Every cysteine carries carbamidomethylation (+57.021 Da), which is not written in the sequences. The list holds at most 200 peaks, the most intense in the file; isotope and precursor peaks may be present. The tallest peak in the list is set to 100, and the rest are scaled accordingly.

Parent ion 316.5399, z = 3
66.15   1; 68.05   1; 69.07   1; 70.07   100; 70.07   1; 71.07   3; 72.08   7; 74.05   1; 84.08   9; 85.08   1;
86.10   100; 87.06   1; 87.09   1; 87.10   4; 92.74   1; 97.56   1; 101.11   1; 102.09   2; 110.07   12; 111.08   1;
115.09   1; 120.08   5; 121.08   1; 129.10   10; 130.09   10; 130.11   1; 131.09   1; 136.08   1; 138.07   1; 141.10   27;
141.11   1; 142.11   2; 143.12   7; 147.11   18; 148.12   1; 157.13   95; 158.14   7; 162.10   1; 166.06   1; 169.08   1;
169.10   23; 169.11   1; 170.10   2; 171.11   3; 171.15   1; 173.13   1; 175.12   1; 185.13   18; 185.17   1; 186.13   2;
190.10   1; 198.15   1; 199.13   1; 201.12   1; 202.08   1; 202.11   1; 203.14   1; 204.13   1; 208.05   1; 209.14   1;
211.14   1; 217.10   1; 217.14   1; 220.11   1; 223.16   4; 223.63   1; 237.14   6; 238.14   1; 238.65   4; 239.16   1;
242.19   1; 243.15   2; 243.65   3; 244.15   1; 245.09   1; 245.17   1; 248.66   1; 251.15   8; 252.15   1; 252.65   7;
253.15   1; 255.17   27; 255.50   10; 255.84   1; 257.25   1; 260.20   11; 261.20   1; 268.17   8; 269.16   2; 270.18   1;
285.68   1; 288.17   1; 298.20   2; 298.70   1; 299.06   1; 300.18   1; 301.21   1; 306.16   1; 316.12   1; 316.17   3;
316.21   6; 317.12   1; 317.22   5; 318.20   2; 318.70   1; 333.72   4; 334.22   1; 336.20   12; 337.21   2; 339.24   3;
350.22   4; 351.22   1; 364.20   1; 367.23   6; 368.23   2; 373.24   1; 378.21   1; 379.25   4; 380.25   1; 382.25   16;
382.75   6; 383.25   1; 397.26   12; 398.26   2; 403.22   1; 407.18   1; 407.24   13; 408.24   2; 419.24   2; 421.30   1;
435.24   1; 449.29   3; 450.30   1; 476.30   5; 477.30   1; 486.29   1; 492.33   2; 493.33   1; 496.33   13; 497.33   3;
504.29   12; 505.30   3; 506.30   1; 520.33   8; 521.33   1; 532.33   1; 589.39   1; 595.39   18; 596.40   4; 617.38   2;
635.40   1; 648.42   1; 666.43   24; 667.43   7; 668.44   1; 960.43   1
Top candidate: ALPAVVHIK
P(correct): 0.99
Modifications: none | Mass error: +1.6 ppm | Bond coverage: 7 of 8 | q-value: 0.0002
Peak annotations: 86.10 = imm L/I; 70.07 = imm P; 157.13 = a2+; 255.17 = y7+++; 141.10 = internal PA-CO; 666.43 = y6+; 169.10 = internal PA; 185.13 = b2+; 147.11 = y1+; 595.39 = y5+; 382.25 = y7++; 407.24 = internal AVVH; 496.33 = y4+; 110.07 = imm H; 397.26 = y3+; 504.29 = internal PAVVH; 336.20 = internal VVH; 260.20 = y2+; 129.10 = y1-H2O+; 130.09 = y1-NH3+; 255.50 = y7+++ 13C; 84.08 = imm K-NH3; 251.15 = internal HI; 268.17 = internal PAV; 72.08 = imm V; 667.43 = y6+ 13C; 158.14 = a2+ 13C; 143.12 = internal AV-CO; 237.14 = internal VH; 382.75 = y7++ 13C; 367.23 = internal PAVV; 350.22 = internal VHI; 87.10 = imm L/I 13C; 223.16 = internal HI-CO; 596.40 = y5+ 13C; 333.72 = y6++; 379.25 = y3-H2O+; 71.07 = imm P 13C; 449.29 = internal VVHI; 171.11 = internal AV; 497.33 = y4+ 13C; 505.30 = internal PAVVH 13C; 398.26 = y3+ 13C; 298.20 = y5++; 408.24 = internal AVVH 13C; 170.10 = internal PA 13C; 186.13 = b2+ 13C; 617.38 = internal PAVVHI; 337.21 = internal VVH 13C; 142.11 = internal PA-CO 13C; 383.25 = y7++ 13C2; 209.14 = internal VH-CO; 242.19 = y2-H2O+; 148.12 = y1+ 13C; 668.44 = y6+ 13C2; 261.20 = y2+ 13C; 255.84 = y7+++ 13C2; 101.11 = imm K; 252.15 = internal HI 13C; 351.22 = internal VHI 13C; 131.09 = y1-NH3+ 13C; 380.25 = y3-H2O+ 13C; 85.08 = imm K-NH3 13C; 211.14 = internal LP; 199.13 = y3++; 298.70 = y5++ 13C; 238.14 = internal VH 13C; 248.66 = y4++; 270.18 = internal AVV; 334.22 = y6++ 13C; 506.30 = internal PAVVH 13C2; 130.11 = y1-H2O+ 13C; 111.08 = imm H 13C

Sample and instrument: The sample was taken from Segatella baroniae B14. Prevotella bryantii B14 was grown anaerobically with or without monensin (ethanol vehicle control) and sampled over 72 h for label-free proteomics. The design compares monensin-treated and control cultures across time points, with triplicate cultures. Sample details: strain: B14; material: cells; medium: M2-B. Peptides were generated by digestion with trypsin. Instrument: Q Exactive HF, HCD.